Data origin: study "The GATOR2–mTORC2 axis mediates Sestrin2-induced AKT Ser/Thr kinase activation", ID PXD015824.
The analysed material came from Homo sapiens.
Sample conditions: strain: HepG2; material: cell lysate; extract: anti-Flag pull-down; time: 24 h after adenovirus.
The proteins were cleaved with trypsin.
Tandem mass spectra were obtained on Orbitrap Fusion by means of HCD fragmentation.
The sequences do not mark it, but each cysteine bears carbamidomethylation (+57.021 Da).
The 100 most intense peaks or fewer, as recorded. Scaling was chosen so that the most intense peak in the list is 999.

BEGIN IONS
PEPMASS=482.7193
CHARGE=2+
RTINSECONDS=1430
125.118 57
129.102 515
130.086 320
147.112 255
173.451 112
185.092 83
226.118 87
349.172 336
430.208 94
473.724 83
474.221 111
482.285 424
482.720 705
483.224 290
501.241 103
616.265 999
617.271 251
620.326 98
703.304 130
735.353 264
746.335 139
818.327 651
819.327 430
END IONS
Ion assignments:
147.11 → y(1) +K
349.17 → y(3) +SD
430.21 → b(4)
501.24 → b(5) +A
616.27 → b(6) +D
703.30 → b(7) +S
818.33 → b(8) +D
129.10 → y(1)-H2O
130.09 → y(1)-NH3
473.72 → p-H2O(2+)
482.72 → p(2+)
483.22 → p(2+) iso1
617.27 → b(6) iso1
819.33 → b(8) iso1
Best hit: GRSEADSDK (0.99)
Modified residues: none
Chemical formula: C36H61N13O18
Theoretical neutral mass: 963.4258 Da
Precursor error: -1.8 ppm
Cleavages seen: 5 of 8
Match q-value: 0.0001
Source protein: Desmoplakin (DSP, P15924)